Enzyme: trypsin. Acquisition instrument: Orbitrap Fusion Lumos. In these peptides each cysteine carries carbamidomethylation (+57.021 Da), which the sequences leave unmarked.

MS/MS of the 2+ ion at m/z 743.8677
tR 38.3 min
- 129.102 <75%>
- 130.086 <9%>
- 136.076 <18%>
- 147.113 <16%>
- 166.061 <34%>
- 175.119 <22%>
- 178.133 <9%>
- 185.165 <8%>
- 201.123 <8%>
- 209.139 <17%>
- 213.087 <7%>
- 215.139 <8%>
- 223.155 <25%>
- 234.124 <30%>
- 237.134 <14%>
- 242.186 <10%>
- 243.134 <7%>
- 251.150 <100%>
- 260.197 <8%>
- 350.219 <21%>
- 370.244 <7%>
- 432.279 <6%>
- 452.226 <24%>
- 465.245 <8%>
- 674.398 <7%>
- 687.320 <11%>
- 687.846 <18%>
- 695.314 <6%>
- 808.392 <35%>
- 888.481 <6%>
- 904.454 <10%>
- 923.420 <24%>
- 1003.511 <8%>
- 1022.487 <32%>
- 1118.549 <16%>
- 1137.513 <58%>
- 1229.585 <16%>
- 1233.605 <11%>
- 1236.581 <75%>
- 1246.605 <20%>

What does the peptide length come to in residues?
12 residues in total.

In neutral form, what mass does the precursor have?
With 1.00728 as the proton mass, (m/z − 1.00728) × 2 = 1485.721 Da.

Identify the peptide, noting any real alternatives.
LHVDVDLQDNYR [0.99]

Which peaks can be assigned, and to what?
immonium Y 136.076, y1 175.119, int(HV-28) 209.139, a2 223.155, int(HV) 237.134, b2 251.150, b3 350.219, y3 452.226, b4 465.245, y11(2+) 687.320, y5 695.314, y6 808.392, y7 923.420, y8 1022.487, y9 1137.513, y10 1236.581

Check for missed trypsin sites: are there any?
It has none.

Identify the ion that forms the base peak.
The peak at m/z 251.150 is assigned to b2, which represents the first 2 residues (LH), charge 1+.

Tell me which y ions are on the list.
y1, y3, y5, y6, y7, y8, y9, y10 and y11.

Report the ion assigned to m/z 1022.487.
mz=1022.487; ion=y8; description=the last 8 residues (VDLQDNYR), charge 1+